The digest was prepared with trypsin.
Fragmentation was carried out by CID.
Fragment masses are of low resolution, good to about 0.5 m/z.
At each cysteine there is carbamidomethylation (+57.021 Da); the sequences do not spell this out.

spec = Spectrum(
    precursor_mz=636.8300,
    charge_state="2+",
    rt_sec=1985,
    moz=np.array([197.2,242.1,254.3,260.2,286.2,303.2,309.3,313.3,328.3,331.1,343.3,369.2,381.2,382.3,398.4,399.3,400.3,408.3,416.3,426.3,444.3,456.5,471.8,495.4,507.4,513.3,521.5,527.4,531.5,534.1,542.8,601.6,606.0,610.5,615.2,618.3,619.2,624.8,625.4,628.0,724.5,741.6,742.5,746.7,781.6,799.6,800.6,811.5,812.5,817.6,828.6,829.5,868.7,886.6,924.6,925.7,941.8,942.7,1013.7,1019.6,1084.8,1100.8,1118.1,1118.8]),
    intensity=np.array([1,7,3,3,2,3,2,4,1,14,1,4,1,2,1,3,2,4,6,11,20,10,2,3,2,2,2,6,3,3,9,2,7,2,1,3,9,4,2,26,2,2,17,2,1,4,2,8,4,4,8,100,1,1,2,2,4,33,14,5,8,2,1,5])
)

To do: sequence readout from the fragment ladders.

Converting the precursor at m/z 636.8300 (2+) to neutral mass gives 1271.645 Da.

y series, read from the C-terminus, starting from water plus a proton (19.018):
y? 254.3: +235.3 = residues not identified by this step
y? 369.2: +114.9 = D
y? 456.5: +87.3 = S
y? 527.4: +70.9 = A
y? 742.5: +215.1 = maybe K/Q + S, or N + T; order not shown
y? 829.5: +87.0 = S
y? 942.7: +113.2 = L/I
y? 1013.7: +71.0 = A
y? 1084.8: +71.1 = A
Last y ion to MH+: 187.9 = maybe G + M, or S + T; order not shown

Beginning at a proton (1.007), read the b ions from the N-terminus:
b? 260.2: +259.2 = maybe C(+57.02) + V, or K/Q + M; order not shown
b? 331.1: +70.9 = A
b? 444.3: +113.2 = L/I
b? 531.5: +87.2 = S
b? 817.6: +286.1 = residues not identified by this step
b? 1019.6: +202.0 = maybe A + M, or D + S, or T + T; order not shown
b? 1118.8: +99.2 = V
Delta (MH+ - H2O - last b): 135.8 = residues not identified by this step

That gives <gap 187.9>AALS<gap 215.1>ASDV<gap 135.8>; these steps do not settle the rest. Any L could be I.

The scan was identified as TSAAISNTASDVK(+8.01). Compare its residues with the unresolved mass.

TS weighs 188.080, for the gap of 187.9.
NT weighs 215.091, for the gap of 215.1.
K(+8.01) weighs 136.109, for the gap of 135.8.
Whole peptide: calculated 1271.645 Da, measured 1271.645.

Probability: 99%
Interpreted peaks: b3-H2O 242.1 | y2 254.3 | b3 260.2 | a4 303.2 | b4-H2O 313.3 | b4 331.1 | y3 369.2 | a5 416.3 | b5-H2O 426.3 | b5 444.3 | y4 456.5 | b6-H2O 513.3 | y5 527.4 | b6 531.5 | y11^2 542.8 | y6-H2O 610.5 | parent-H2O^2 628.0 | y7 742.5 | b9-H2O 799.6 | y8-H2O 811.5 | b9 817.6 | y8 829.5 | y9-NH3 925.7 | y9 942.7 | y10 1013.7 | b11 1019.6 | y11 1084.8 | b12 1118.8